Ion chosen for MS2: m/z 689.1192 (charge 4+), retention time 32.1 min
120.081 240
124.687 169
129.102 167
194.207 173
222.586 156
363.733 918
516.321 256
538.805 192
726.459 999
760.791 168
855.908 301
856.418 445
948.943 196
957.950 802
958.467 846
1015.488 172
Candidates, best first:
  MAEHLVSQGERIETEFGIPIVNKR	60%
  something else	40%
Measured neutral mass: 2752.448 Da
Peak annotations:
y6 726.459
y6²⁺ 363.733
b17²⁺ 957.950
b15²⁺ 855.908
y4 516.321
imm(F) 120.081
b17-H2O²⁺ 948.943

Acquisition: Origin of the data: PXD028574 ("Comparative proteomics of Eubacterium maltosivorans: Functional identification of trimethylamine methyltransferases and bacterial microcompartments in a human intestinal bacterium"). Origin (species): Eubacterium maltosivorans. Protease: trypsin. Precursors were fragmented using HCD; instrument: Orbitrap Exploris 480.